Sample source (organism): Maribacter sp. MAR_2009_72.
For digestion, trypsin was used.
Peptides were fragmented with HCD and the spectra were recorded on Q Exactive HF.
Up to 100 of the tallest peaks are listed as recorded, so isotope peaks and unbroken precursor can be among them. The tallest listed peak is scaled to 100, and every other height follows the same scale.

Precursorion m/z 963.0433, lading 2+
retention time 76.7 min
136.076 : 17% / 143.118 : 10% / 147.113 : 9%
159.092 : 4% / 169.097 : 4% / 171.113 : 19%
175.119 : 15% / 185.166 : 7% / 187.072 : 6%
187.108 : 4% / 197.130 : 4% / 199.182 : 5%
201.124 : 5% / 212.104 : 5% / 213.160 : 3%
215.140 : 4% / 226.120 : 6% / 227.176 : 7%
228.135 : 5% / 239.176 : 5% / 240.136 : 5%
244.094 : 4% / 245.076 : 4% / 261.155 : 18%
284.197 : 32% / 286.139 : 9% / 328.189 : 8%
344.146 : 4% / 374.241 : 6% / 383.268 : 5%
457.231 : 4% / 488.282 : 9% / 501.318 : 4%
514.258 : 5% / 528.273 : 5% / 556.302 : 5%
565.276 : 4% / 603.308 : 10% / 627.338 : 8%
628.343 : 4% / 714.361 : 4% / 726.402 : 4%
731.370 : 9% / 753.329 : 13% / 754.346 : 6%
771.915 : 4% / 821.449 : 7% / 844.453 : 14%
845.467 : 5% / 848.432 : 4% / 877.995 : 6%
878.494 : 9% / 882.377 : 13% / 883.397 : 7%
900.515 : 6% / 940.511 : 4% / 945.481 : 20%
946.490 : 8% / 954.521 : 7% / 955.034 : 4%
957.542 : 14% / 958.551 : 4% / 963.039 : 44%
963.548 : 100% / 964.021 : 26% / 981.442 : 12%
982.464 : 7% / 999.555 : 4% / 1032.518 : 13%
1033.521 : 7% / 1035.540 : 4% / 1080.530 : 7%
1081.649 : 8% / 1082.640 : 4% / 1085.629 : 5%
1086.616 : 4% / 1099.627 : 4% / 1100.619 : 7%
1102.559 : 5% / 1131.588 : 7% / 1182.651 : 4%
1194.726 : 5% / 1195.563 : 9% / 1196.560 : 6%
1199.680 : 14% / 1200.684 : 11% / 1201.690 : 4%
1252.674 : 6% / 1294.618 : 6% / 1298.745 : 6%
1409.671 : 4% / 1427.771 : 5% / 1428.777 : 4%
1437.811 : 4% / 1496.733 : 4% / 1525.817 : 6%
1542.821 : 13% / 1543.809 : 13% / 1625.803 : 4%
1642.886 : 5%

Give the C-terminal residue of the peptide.
Residue: lysine (K).

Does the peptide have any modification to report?
No, there is none to report.

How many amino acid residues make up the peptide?
The peptide is 17 residues long.

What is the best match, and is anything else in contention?
AVLVDEVNKLLQDNLNK (0.99)

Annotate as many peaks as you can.
y1+ (147.113); y2+ (261.155); y3+ (374.241); y4+ (488.282); y5+ (603.308); y6+ (731.370); y7+ (844.453); y8+ (957.542); y9+ (1085.629); y10+ (1199.680); y11+ (1298.745); y12+ (1427.771); y13+ (1542.821); y13++ (771.915); y14++ (821.449); y15++ (877.995); b2+ (171.113); b3+ (284.197); b4+ (383.268); b6+ (627.338); b7+ (726.402); b10+ (1081.649); b11+ (1194.726); b13+ (1437.811); y8-NH3+ (940.511); y10-NH3+ (1182.651); y13-NH3+ (1525.817); a2+ (143.118); precursor-NH3++ (954.521); precursor++ (963.039); int. LVD (328.189); int. VDE (344.146); int. LVDE (457.231); b6+ M+1 (628.343); y15++ M+1 (878.494); y8+ M+1 (958.551); precursor++ M+1 (963.548); y10+ M+1 (1200.684); y10+ M+2 (1201.690); y12+ M+1 (1428.777)

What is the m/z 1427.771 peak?
The peak at m/z 1427.771 belongs to y12+, i.e. the last 12 residues (EVNKLLQDNLNK), charge 1+.

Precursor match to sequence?
Using the theoretical m/z of 963.0387, one obtains an error of +4.7 ppm.

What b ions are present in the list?
b2, b3, b4, b6, b7, b10, b11 and b13.

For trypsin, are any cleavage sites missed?
1 (after K9).